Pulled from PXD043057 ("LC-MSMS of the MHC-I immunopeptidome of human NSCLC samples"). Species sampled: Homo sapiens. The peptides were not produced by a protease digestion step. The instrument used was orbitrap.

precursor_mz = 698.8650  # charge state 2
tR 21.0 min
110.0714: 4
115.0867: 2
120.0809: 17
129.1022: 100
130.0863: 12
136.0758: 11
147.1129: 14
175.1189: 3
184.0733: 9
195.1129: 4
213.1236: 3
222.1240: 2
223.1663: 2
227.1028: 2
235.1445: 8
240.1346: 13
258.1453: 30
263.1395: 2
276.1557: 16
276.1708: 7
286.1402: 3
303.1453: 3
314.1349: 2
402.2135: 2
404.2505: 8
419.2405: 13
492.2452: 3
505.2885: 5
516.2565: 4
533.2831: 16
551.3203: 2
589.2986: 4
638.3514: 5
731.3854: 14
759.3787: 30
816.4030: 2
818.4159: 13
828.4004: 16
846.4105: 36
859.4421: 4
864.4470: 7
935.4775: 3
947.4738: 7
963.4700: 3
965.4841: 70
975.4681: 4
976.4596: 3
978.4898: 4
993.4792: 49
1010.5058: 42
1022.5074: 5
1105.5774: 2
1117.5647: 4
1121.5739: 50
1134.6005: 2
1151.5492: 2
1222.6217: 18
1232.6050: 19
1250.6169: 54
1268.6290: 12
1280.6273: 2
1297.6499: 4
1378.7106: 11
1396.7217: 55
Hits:
- VYRNPESFKEK | 99%
Calculated monoisotopic mass: 1395.7147 Da | Share of listed intensity explained: 84% | Bonds covered: 9 of 10 | Protein's organism: Homo sapiens | Observed mass: 1395.715 Da
Identified fragments:
147.1129	y1 +K
276.1557	y2 +E
404.2505	y3 +K
551.3203	y4 +F
638.3514	y5 +S
864.4470	y7 +PE
978.4898	y8 +N
1134.6005	y9 +R
1297.6499	y10 +Y
263.1395	b2 +VY
419.2405	b3 +R
533.2831	b4 +N
759.3787	b6 +PE
846.4105	b7 +S
993.4792	b8 +F
1121.5739	b9 +K
1250.6169	b10 +E
129.1022	y1-H2O
130.0863	y1-NH3
258.1453	y2-H2O
1117.5647	y9-NH3
1280.6273	y10-NH3
402.2135	b3-NH3
516.2565	b4-NH3
828.4004	b7-H2O
975.4681	b8-H2O
976.4596	b8-NH3
1232.6050	b10-H2O
235.1445	a2
505.2885	a4
731.3854	a6
818.4159	a7
965.4841	a8
1222.6217	a10
1396.7217	precursor
227.1028	internal-PE
276.1708	internal-FK
314.1349	internal-PES
492.2452	internal-ESFK
589.2986	internal-PESFK
120.0809	imm. F
136.0758	imm. Y